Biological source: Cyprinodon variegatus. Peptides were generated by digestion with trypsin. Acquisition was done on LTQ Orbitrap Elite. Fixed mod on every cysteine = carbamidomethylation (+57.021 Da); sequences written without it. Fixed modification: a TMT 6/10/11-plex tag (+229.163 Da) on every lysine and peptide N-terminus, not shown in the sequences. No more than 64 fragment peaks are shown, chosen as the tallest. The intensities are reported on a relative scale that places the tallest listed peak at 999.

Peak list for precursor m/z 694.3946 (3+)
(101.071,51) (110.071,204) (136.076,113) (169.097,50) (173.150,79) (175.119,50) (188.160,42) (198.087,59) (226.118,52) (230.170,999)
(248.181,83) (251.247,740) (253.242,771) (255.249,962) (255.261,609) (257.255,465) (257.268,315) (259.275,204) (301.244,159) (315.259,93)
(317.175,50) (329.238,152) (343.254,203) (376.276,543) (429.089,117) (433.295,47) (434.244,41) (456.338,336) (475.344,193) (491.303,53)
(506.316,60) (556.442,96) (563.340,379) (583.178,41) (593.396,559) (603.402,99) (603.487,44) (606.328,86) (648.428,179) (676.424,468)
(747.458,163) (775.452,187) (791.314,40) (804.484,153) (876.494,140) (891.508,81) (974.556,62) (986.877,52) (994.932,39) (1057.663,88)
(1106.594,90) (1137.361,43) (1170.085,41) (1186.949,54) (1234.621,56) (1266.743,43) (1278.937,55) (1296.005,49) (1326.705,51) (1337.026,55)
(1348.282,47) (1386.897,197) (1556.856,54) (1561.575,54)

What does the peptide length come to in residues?
16 residues in total.

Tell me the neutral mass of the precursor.
2080.162 Da, calculated as (m/z − 1.00728) × 3.

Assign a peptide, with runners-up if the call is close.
{"LYGIAGSTNVTGDQVK": "almost certain, 99%"}

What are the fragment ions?
m/z 376.276: y1+
m/z 475.344: y2+
m/z 603.402: y3+
m/z 775.452: y5+
m/z 876.494: y6+
m/z 343.254: b1+
m/z 506.316: b2+
m/z 563.340: b3+
m/z 676.424: b4+
m/z 747.458: b5+
m/z 804.484: b6+
m/z 891.508: b7+
m/z 1106.594: b9+
m/z 974.556: b8-H2O+
m/z 315.259: a1+
m/z 648.428: a4+
m/z 101.071: immonium Q
m/z 136.076: immonium Y
m/z 230.170: cleaved tag

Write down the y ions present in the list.
y1, y2, y3, y5 and y6.